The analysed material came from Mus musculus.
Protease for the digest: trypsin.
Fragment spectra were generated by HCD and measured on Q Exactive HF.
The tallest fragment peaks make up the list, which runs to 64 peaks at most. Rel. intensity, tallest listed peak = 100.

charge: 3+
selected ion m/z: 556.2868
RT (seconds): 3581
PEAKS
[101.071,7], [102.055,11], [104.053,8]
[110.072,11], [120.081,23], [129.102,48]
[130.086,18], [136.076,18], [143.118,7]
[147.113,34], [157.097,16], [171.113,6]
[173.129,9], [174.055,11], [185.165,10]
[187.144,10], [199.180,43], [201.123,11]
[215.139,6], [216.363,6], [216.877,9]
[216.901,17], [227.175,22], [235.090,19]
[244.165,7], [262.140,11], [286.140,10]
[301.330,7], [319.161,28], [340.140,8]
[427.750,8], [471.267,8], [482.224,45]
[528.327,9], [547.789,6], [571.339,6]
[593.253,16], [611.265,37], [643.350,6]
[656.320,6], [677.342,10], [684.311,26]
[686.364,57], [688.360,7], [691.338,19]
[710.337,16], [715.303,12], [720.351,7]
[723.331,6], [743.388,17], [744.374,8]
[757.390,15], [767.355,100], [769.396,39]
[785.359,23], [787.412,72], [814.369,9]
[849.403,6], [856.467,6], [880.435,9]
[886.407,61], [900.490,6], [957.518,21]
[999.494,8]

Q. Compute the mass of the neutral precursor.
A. It comes to 1665.839 Da, via (m/z − 1.00728) × 3.

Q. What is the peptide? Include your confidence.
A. IVRAMDTLGVEYGDK (99%)

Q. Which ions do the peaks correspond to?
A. 147.113 [y1]; 262.140 [y2]; 319.161 [y3]; 482.224 [y4]; 611.265 [y5]; 710.337 [y6]; 767.355 [y7]; 880.435 [y8]; 571.339 [b5]; 686.364 [b6]; 787.412 [b7]; 900.490 [b8]; 957.518 [b9]; 129.102 [y1-18]; 130.086 [y1-17]; 593.253 [y5-18]; 769.396 [b7-18]; 185.165 [a2]; 143.118 [internal LG-28]; 157.097 [internal GV]; 171.113 [internal LG]; 187.144 [internal TL-28]; 215.139 [internal TL]; 286.140 [internal GVE]; 102.055 [Imm-E]; 104.053 [Imm-M]; 136.076 [Imm-Y]